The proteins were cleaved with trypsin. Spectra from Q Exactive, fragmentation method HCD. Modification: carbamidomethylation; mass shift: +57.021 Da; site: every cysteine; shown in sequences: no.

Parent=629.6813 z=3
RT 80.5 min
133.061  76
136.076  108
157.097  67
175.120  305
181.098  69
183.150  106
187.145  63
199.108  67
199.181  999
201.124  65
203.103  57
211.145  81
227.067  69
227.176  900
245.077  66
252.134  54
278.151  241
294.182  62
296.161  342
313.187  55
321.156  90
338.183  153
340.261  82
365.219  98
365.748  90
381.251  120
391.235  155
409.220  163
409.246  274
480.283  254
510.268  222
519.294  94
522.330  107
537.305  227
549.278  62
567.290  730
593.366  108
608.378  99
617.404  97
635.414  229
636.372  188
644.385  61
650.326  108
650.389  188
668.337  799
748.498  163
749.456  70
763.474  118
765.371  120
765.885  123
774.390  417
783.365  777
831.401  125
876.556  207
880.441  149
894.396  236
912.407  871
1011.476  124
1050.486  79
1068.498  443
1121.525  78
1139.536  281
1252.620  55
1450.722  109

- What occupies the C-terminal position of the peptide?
  Arginine (R).

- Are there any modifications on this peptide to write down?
  Nope.

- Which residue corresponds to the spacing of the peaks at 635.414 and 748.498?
  Subtraction gives 113.084, which matches the residue mass of leucine or isoleucine (L/I) (113.084).

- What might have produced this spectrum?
    IILPPTIAGVEDTGTAYR: secure

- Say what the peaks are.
  199.181 a2
227.176 b2
912.407 y8
668.337 y6
783.365 y7
567.290 y5
1068.498 y10
774.390 y15++
296.161 int(PPT)
175.120 y1
1139.536 y11
409.246 int(LPPT)
480.283 int(PPTIA)
278.151 int(PPT-H2O)
894.396 y8-H2O
635.414 b6
537.305 int(PPTIAG)
510.268 y4
876.556 b9
748.498 b7
409.220 y3
338.183 y2
1011.476 y9
1450.722 y14
136.076 imm. Y
650.326 y6-H2O
183.150 int(LP-CO)
617.404 b6-H2O
321.156 y2-NH3
340.261 b3
211.145 int(LP)
1050.486 y10-H2O
1121.525 y11-H2O
181.098 int(PT-H2O)
227.067 int(ED-H2O)
199.108 int(PT)
157.097 int(GV)
245.077 int(ED)
549.278 y5-H2O
1252.620 y12

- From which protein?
  Formylmethanofuran dehydrogenase subunit B (HNP93_000920, A0A7J9P9Z2), residues 381 to 398 (not unique: other genes encoding it, 9).

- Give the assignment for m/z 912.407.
  You are looking at y8 at m/z 912.407, which corresponds to the last 8 residues (EDTGTAYR), charge 1+.

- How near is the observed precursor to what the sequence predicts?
  Theory gives m/z 629.6789; the error is then +3.8 ppm.

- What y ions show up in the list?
  y1, y2, y3, y4, y5, y6, y7, y8, y9, y10, y11, y12, y14 and y15.